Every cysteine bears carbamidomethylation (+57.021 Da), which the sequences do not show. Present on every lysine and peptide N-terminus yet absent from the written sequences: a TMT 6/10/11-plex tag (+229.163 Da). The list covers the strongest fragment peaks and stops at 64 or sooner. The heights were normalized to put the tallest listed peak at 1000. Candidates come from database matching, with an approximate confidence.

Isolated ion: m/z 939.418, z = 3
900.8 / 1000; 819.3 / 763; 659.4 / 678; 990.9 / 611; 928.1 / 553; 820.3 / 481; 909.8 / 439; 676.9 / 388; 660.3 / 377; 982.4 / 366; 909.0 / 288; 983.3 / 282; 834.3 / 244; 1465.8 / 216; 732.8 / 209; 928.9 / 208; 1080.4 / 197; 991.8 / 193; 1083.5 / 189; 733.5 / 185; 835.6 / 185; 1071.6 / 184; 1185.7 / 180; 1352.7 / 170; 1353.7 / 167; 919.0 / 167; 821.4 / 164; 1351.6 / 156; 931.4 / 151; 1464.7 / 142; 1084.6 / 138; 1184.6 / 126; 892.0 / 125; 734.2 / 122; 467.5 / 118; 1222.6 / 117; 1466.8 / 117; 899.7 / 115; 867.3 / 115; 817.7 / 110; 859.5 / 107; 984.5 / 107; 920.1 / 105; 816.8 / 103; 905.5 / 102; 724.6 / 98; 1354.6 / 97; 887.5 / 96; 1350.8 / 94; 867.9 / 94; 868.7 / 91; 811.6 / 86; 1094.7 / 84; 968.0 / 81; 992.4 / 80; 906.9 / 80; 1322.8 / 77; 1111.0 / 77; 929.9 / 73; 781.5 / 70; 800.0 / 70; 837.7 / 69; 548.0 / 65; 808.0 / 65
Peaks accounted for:
y(6): 659.4
y(7): 819.3
y(8): 982.4
y(9): 1083.5
y(10): 1184.6
y(12): 1352.7
y(12) 2+: 676.9
y(13) 2+: 734.2
y(17) 2+: 992.4
b(5): 834.3
b(8): 1222.6
b(9): 1350.8
b(10): 1464.7
b(11) 2+: 781.5
b(12) 2+: 816.8
b(13) 2+: 867.3
b(12)-H2O 2+: 808.0
b(14)-H2O 2+: 909.0
b(15)-H2O 2+: 990.9
a(6): 905.5
y(6) M+1: 660.3
y(7) M+1: 820.3
y(8) M+1: 983.3
y(9) M+1: 1084.6
y(12) M+1: 1353.7
Candidate: VVMCDVCEQNPATTYCPSDNAR (0.90)
Chemical formula: C111[13C]4H183N32[15N]O41S4 | Calculated mass: 2815.2237 Da | From protein: Zinc finger protein (PAPYR_435, A0ABQ8UVP6) | Species: Paratrimastix pyriformis | Precursor neutral mass: 2815.232 Da | Order taken from the database: V1-D5, V6-E8, P17-R22

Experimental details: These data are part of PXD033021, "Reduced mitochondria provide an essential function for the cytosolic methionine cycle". The specimen is from Paratrimastix pyriformis. Experimental condition: material: cells; tmt channels: differential centrifugation subcellular fractions (LOPIT). The proteins were cleaved with trypsin. The instrument was Orbitrap Fusion, and the fragmentation method was CID. Expect fragment mass errors of up to 0.5 m/z.